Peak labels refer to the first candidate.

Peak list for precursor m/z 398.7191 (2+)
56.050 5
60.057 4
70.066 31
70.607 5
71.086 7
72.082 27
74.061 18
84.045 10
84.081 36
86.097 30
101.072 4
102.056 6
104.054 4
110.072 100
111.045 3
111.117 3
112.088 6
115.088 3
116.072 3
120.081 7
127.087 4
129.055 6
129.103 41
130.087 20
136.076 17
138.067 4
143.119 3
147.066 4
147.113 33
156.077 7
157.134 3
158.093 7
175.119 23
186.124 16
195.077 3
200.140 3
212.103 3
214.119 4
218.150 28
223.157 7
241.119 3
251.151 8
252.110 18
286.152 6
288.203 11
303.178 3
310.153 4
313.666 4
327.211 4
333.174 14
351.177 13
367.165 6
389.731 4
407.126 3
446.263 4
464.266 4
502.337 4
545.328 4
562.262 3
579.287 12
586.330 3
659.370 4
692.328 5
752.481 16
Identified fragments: 147.113 is y(1)+, 218.150 is y(2)+, 333.174 is y(3)+, 446.263 is y(4)+, 545.328 is y(5)+, 659.370 is y(6)+, 252.110 is b(2)+, 351.177 is b(3)+, 464.266 is b(4)+, 579.287 is b(5)+, 129.103 is y(1)-H2O+, 130.087 is y(1)-NH3+, 200.140 is y(2)-H2O+, 562.262 is b(5)-NH3+, 186.124 is int. NV-CO, 214.119 is int. NV, 72.082 is imm V, 84.081 is imm K-NH3, 86.097 is imm L/I, 110.072 is imm H
First choice: HNVLN[Deamidated]AK
Probability: 0.99
Precursor error: -0.3 ppm
Protein's organism: Enterobacter cloacae
Residues whose order the peaks leave open: none

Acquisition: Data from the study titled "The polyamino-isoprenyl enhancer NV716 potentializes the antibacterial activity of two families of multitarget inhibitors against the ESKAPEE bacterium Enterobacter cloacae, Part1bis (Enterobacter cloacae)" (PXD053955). The sample was obtained from Enterobacter cloacae. Cells treated overnight with probe plus NV716 were bead-lysed, clicked to desthiobiotin-PEG3-azide and enriched on streptavidin. Proteins ran briefly into a NuPAGE gel and were trypsin digested. LC-MS/MS ran on a Q Exactive Plus with HCD, label-free quantification. Sample conditions: strain: ATCC 23355; material: cell lysate; extract: streptavidin enrichment of click-labelled proteins. The proteins had been digested by trypsin. The mass spectrometer was Q Exactive Plus. The peak lists were processed by MaxQuant, which moves fragments of known charge to their 1+ m/z.